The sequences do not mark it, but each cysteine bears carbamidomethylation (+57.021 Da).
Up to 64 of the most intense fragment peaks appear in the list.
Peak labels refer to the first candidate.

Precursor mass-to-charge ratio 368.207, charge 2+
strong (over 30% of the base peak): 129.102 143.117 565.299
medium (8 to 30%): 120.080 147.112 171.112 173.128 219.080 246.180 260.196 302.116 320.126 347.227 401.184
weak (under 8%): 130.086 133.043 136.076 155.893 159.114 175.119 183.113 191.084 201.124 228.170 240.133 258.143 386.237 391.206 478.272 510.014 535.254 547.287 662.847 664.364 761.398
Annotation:
y1: 147.11
y2: 246.18
y3: 347.23
y4: 478.27
y5: 565.30
y6: 664.36
b2: 171.11
b3: 258.14
y1-18: 129.10
y1-17: 130.09
y2-18: 228.17
y5-18: 547.29
b3-18: 240.13
a2: 143.12
int. TV-28: 173.13
int. TV-18: 183.11
int. SM-28: 191.08
int. TV: 201.12
int. SM: 219.08
int. SMT-18: 302.12
int. SMT: 320.13
Best match: AVSMTVK
Probability: 0.99
Runners-up: n/a
Mods: none | Monoisotopic mass: 734.3997 Da | Explained intensity: 86% | Order taken from the database: none

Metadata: This one is from Caenorhabditis elegans. Recorded for this sample: material: embryos; treatment: heat stress (26 °C); extract: GFP-Trap immunoprecipitation. Proteins were digested with trypsin. For these measurements the instrument was Orbitrap Exploris 480 and fragmentation was done by HCD.